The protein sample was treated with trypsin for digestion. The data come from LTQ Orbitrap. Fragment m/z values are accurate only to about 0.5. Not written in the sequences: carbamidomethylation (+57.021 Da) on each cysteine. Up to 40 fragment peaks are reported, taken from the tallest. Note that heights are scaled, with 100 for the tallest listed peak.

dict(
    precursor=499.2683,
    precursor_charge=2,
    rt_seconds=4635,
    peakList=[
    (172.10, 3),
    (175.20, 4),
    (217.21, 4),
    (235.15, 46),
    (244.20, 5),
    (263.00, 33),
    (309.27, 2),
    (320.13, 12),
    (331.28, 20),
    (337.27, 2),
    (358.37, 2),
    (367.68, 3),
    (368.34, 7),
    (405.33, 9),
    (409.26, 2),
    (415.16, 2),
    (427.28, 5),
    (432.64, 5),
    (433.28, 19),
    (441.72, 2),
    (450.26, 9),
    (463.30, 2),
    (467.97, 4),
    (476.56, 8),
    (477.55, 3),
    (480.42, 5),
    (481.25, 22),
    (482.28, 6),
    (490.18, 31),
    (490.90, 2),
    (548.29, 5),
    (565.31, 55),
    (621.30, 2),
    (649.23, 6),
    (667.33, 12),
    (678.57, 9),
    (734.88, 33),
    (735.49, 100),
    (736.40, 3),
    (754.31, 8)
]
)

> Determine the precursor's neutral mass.
First m/z − 1.00728, then × 2: 996.522 Da.

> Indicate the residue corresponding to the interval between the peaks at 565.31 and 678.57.
It works out to 113.26, which fits leucine or isoleucine (L/I) (residue mass 113.08).

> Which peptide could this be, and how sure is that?
DFGIDLSPK[Label:13C(6)]
Confidence: confident

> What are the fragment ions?
735.49 is y7 | 565.31 is y5 | 235.15 is a2 | 263.00 is b2 | 490.18 is prec-H2O++ | 433.28 is b4 | 320.13 is b3 | 405.33 is a4 | 678.57 is y6 | 450.26 is y4 | 368.34 is y7++ | 736.40 is y7 isotope | 337.27 is y3 | 415.16 is b4-H2O

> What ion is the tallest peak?
Peak m/z 735.49 -> y7: the last 7 residues (GIDLSPK), charge 1+.

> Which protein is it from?
Rab proteins geranylgeranyltransferase component A (MRS6, P32864), residues 128 to 136.

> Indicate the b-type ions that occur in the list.
b2, b3 and b4.

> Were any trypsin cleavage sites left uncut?
No missed cleavages.